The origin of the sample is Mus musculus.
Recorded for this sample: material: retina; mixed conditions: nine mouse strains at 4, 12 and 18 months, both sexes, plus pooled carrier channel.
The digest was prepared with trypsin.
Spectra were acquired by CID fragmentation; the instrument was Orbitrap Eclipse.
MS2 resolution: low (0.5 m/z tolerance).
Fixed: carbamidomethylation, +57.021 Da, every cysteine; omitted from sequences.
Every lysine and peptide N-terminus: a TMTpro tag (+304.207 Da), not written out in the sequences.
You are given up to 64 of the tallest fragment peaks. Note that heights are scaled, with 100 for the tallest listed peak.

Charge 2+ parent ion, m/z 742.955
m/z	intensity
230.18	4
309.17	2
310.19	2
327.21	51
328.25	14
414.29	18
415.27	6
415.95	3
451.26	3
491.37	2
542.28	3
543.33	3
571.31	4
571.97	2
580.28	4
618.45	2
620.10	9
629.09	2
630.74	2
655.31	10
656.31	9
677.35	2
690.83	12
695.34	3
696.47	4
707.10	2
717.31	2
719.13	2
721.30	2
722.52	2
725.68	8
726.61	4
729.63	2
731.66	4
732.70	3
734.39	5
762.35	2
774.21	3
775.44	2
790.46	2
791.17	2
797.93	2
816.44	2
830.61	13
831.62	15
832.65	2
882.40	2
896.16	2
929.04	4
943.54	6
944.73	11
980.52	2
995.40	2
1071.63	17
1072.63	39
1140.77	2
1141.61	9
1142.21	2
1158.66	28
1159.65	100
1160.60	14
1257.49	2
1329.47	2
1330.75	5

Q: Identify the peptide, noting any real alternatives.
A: SLLLVLQSPPN [99%]

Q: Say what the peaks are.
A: 230.18 (y2), 309.17 (y3-H2O), 310.19 (y3-NH3), 327.21 (y3), 414.29 (y4), 415.27 (y4 iso1), 542.28 (y5), 655.31 (y6), 731.66 (b4), 830.61 (b5), 943.54 (b6), 1071.63 (b7), 1140.77 (b8-H2O), 1141.61 (b8-NH3), 1158.66 (b8)

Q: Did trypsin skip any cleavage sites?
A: Missed cleavages: none.

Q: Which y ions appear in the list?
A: y2, y3, y4, y5 and y6.

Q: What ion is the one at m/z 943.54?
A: m/z 943.54 is identified as b6, representing the first 6 residues (SLLLVL), charge 1+.

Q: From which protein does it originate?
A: Alpha-mannosidase 2C1 (Man2c1, Q91W89), residues 1029 to 1039.